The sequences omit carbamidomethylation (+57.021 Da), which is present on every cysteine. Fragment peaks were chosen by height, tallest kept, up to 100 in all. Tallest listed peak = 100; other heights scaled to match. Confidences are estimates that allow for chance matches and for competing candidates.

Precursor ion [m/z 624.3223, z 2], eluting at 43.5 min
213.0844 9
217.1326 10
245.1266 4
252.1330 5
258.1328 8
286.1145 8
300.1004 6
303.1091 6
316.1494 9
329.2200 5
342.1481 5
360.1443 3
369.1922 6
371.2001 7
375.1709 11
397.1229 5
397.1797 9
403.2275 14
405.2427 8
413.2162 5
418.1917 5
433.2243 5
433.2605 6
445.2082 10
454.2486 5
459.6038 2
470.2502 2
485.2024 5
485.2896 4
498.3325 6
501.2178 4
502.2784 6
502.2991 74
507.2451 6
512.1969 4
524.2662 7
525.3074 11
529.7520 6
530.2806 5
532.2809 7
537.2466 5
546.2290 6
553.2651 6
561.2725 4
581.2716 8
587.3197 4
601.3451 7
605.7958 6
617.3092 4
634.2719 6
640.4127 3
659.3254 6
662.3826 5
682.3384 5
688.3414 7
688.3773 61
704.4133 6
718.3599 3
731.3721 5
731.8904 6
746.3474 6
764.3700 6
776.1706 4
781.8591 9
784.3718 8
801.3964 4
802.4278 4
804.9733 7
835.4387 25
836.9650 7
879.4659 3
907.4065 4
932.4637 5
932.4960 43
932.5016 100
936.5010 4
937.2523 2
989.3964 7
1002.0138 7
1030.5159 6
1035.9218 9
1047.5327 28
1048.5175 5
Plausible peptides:
#1 SLDPFWVVER (very strong)
Modified residues: none; Error: -3.7 ppm; Bond coverage: 6 of 9; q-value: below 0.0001; Organism: Caulobacter vibrioides; Neutral mass: 1246.630 Da
Fragment assignments: y3 +VER at 403.2275, y4 +V at 502.2991, y5 +W at 688.3773, y6 +F at 835.4387, y7 +P at 932.5016, y8 +D at 1047.5327, y8++ at 524.2662, b3 +SLD at 316.1494, b6 +PFW at 746.3474, y8-NH3 at 1030.5159, a6 at 718.3599, int. PF-CO at 217.1326, int. PF at 245.1266, int. FWV at 433.2243

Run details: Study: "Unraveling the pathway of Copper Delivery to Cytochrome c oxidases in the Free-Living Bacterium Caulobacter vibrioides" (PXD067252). Species of origin: Caulobacter vibrioides NA1000. Sample details: strain: NA1000; material: whole cells. Digestion: trypsin. Measured on timsTOF Pro.